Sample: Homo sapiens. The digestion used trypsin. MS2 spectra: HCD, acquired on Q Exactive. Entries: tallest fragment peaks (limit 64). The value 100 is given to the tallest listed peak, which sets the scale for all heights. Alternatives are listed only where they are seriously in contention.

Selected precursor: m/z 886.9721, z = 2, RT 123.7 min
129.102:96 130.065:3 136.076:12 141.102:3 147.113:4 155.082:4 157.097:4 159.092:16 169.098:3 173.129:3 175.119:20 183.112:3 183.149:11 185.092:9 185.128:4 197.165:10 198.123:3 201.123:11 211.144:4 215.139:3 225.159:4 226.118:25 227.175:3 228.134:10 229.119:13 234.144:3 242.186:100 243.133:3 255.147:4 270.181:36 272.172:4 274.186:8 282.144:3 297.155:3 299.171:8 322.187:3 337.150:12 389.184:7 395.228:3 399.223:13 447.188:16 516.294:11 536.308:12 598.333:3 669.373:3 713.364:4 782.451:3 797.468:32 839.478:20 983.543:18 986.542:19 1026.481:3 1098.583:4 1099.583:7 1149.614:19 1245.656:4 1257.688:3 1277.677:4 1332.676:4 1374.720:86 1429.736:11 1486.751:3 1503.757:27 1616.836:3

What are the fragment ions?
a1 (129.10) | imm(Y) (136.08) | b1 (157.10) | y1 (175.12) | internal-LA (185.13) | internal-PQ-CO (198.12) | internal-IE-CO (215.14) | internal-PQ (226.12) | a2 (242.19) | internal-IE (243.13) | b2 (270.18) | y2 (322.19) | internal-PQY (389.18) | b3 (399.22) | y4 (598.33) | y5 (669.37) | y6 (782.45) | y7 (839.48) | y8 (986.54) | y9 (1149.61) | y10 (1277.68) | y11 (1374.72) | y12-NH3 (1486.75) | y12 (1503.76) | y13 (1616.84)

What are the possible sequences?
(+57.02)-VIEPQYFGLAYLFR
Probability correct: 85%
Other possibilities: -